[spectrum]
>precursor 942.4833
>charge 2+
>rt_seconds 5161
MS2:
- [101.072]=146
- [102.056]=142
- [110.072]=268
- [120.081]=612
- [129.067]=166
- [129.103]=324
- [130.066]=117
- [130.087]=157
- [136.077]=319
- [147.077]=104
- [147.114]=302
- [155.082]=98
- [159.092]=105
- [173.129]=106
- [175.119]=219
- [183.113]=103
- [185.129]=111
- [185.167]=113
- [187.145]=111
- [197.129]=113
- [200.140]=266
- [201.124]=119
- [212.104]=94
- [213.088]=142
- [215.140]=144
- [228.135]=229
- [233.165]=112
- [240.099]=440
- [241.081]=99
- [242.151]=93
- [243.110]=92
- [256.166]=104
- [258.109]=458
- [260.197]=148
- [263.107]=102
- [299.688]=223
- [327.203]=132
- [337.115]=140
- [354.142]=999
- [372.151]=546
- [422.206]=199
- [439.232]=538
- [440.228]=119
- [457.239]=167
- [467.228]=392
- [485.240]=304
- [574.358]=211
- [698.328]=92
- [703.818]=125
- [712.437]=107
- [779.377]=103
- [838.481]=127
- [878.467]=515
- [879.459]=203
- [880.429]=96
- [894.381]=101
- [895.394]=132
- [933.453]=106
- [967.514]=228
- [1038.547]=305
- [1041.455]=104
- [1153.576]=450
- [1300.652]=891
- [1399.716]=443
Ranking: {"EQNIVFN[+0.9840]AETYSNLIK": 0.99}
Molecular formula: C84H130N20O29
Calculated mass: 1882.9313 Da
Matched intensity: 62%
Cleavages seen: 11 of 15
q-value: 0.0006
Species: Homo sapiens
Neutral mass: 1882.952 Da
Assignments: b3-H2O 354.14, y11 1300.65, imm. F 120.08, b3 372.15, b2 258.11, y10 1153.58, y12 1399.72, b2-H2O 240.10, b4-H2O 467.23, y1-H2O 129.10, imm. Y 136.08, y9 1038.55, b4 485.24, y1 147.11, NI-CO internal 200.14, NI internal 228.14, y8 967.51, y5 574.36, a4 457.24, y1-NH3 130.09, y2 260.20, imm. Q 101.07, a1 102.06, NIV internal 327.20, y7 838.48, b2-NH3 241.08, QN internal 243.11

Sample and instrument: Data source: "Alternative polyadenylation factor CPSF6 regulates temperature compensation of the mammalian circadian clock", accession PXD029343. The sample material stems from Homo sapiens. Sample details: strain: U-2 OS; material: cells. The digestion used trypsin. Instrument: Q Exactive HF (fragmentation by HCD).